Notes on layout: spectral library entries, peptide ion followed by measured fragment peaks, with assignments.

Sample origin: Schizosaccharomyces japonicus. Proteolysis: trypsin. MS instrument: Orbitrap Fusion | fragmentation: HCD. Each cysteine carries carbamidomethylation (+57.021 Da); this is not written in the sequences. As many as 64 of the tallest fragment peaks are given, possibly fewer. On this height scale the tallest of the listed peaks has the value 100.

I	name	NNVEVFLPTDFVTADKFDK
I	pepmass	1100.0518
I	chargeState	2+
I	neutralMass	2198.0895
m/z	intensità	assegnazione
100.640	7.6
111.817	6.4
118.110	8.0
118.120	7.6
126.959	6.2
132.417	10.8
140.559	7.7
140.637	7.4
151.451	8.9
153.804	6.9
159.286	8.3
173.465	75.2
173.484	49.9
195.266	8.2
196.487	9.5
226.446	9.2
229.093	46.2	b2
236.489	9.9
262.394	9.1
311.134	10.4	b3-NH3
328.162	42.5	b3
382.684	10.0
440.178	14.3	b4-NH3
457.205	64.2	b4
537.308	14.9	y4
539.246	21.9	b5-NH3
542.414	10.3
556.275	52.2	b5
686.317	34.5	b6-NH3
700.200	10.6
703.339	34.1	b6
799.402	23.3	b7-NH3
816.431	26.1	b7
824.418	17.5	y7
847.382	10.7
923.476	15.1	y8
1067.571	29.1
1070.543	22.9	y9
1090.547	14.3
1091.540	18.1	p-NH3^2+
1094.575	13.1
1383.677	100.0	y12
$$$$
How sure: very high

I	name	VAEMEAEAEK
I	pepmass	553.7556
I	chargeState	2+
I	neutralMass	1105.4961
m/z	intensità	assegnazione
100.111	5.1
100.118	7.3
100.148	4.4
102.525	4.2
105.891	5.0
111.235	5.1
124.309	5.7
131.735	7.3
139.834	6.6
143.117	8.3	a2
160.558	7.1
171.113	15.3	b2
173.461	9.6
173.479	55.1
194.242	6.6
201.122	6.9
244.444	10.1
250.093	100.0
259.723	7.4
276.099	7.6
287.886	8.4
454.105	7.2
454.200	8.9
476.232	8.2	y4
504.239	10.6
547.267	14.7	y5
631.310	15.1
676.310	11.6	y6
759.374	27.7
760.367	10.6
807.353	25.6	y7
906.404	11.5
936.399	41.0	y8
1002.923	11.8
1007.436	24.1	y9
$$$$
How sure: very high

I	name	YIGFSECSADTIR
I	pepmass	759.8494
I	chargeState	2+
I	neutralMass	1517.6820
m/z	intensità	assegnazione
101.482	8.7
112.295	7.3
112.716	7.9
132.565	7.7
136.076	25.6	Y immonium
171.591	8.6
173.461	14.2
173.479	77.3
198.634	10.9
249.161	84.4	a2
277.156	28.1	b2
286.163	10.8
334.177	22.5	b3
662.353	27.2	y6
704.344	19.9
728.372	15.0
751.863	14.6
816.428	14.2
822.384	44.8	y7
951.419	34.6	y8
952.409	13.2
980.449	18.5
1038.461	69.5	y9
1186.536	17.1
1194.593	16.1
1242.549	86.1	y11
1243.549	100.0	y11 isotope
$$$$
How sure: very high

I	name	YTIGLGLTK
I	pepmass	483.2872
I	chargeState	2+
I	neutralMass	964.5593
m/z	intensità	assegnazione
101.824	3.5
103.146	2.4
105.918	2.9
113.127	3.9
115.398	3.4
124.963	3.0
130.218	3.2
132.518	3.2
133.973	4.5
133.986	3.1
136.075	40.6	Y immonium
142.149	3.5
147.113	4.2	y1
151.254	3.5
152.956	3.2
163.191	3.5
171.919	4.2
172.092	5.5
173.475	68.5
173.490	4.4
184.486	5.1
192.102	19.1
212.140	4.2
237.123	27.8	a2
247.108	7.8	b2-H2O
248.161	6.6	y2
262.330	4.5
265.118	22.6	b2
377.695	4.9
416.004	5.3
418.266	13.9	y4
424.260	5.3
425.251	5.3
447.693	5.4
464.743	5.3
506.269	8.9
531.350	11.6	y5
588.372	74.6	y6
618.361	9.6
678.632	5.6
701.455	100.0	y7
802.503	40.0	y8
812.493	6.2
$$$$
How sure: very high

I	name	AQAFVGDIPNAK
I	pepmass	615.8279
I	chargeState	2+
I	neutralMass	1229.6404
m/z	intensità	assegnazione
101.793	3.3
104.774	3.0
110.508	3.6
113.046	4.3
113.099	5.0
126.324	4.0
130.086	3.9	y1-NH3
133.938	3.8
151.128	4.0
166.050	4.4
171.948	5.4
173.478	32.8
183.076	16.7	b2-NH3
200.102	37.3	b2
219.112	5.2	int. AF
221.019	5.2
232.892	4.4
235.117	4.7
246.179	5.5
271.140	37.3	b3
283.142	6.5	int. PNA
387.147	5.4
390.214	12.7	a4
403.120	5.0
412.220	10.2	y4-NH3
418.207	9.6	b4
429.246	80.5	y4
474.039	5.6
542.331	39.5	y5
571.309	5.4	y11-H2O^2+
598.326	9.5
611.695	6.8
657.353	8.1	y6
714.379	100.0	y7
805.386	10.4
813.446	64.5	y8
960.511	46.4	y9
984.466	12.5
1031.553	70.6	y10
$$$$
How sure: very high